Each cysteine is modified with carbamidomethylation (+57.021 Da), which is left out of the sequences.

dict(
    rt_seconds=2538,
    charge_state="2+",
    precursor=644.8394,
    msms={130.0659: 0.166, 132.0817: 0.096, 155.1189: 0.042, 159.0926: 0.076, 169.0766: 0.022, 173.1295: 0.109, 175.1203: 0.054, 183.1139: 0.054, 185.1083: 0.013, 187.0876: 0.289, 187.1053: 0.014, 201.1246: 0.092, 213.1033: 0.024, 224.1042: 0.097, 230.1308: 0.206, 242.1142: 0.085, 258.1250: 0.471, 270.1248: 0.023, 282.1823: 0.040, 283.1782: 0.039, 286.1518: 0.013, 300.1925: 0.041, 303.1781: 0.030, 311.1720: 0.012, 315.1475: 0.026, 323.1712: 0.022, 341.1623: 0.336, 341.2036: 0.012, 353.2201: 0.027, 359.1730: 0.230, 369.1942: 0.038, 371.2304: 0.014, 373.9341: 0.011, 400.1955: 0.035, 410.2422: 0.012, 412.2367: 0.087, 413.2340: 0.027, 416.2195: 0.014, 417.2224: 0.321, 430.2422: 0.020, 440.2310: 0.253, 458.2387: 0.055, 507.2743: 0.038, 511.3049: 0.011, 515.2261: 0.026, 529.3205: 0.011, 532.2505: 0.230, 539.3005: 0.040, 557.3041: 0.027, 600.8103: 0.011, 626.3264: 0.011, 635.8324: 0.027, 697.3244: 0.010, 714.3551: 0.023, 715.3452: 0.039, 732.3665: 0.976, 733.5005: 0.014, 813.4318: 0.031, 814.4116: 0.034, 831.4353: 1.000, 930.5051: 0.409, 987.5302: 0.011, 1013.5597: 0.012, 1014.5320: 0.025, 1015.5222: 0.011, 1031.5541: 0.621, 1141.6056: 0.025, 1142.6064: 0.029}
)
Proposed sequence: AWTVVSLDNQR [99%]
Modifications: none; Molecular formula: C56H89N17O18; Monoisotopic mass: 1287.6571 Da; Error: +5.5 ppm; Explained intensity: 82%; Cleavages seen: 9 of 10; Protein match: Methionine aminopeptidase 1D, mitochondrial (METAP1D, Q6UB28); Residues: 300-310; Species: Homo sapiens; Observed mass: 1287.664 Da; Order not fixed by the main ion series: A1-W2
What each peak is: 831.4353 -> y7, 732.3665 -> y6, 1031.5541 -> y9, 258.1250 -> b2, 930.5051 -> y8, 341.1623 -> b3-H2O, 417.2224 -> y3, 440.2310 -> b4-H2O, 359.1730 -> b3, 532.2505 -> y4, 230.1308 -> a2, 173.1295 -> int(TV-CO), 201.1246 -> int(TV), 159.0926 -> imm W, 458.2387 -> b4, 183.1139 -> int(TV-H2O), 175.1203 -> y1, 300.1925 -> int(TVV), 539.3005 -> b5-H2O, 282.1823 -> int(TVV-H2O), 715.3452 -> y6-NH3, 507.2743 -> y9-H2O²⁺, 400.1955 -> y3-NH3, 814.4116 -> y7-NH3, 813.4318 -> y7-H2O, 303.1781 -> y2, 635.8324 -> prec-H2O²⁺, 515.2261 -> y4-NH3, 1014.5320 -> y9-NH3, 714.3551 -> y6-H2O, 323.1712 -> y5²⁺, 416.2195 -> y7²⁺, 286.1518 -> y2-NH3, 626.3264 -> b6-H2O, 600.8103 -> y10-NH3²⁺

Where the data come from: Sample from Homo sapiens. Acquired with HCD fragmentation.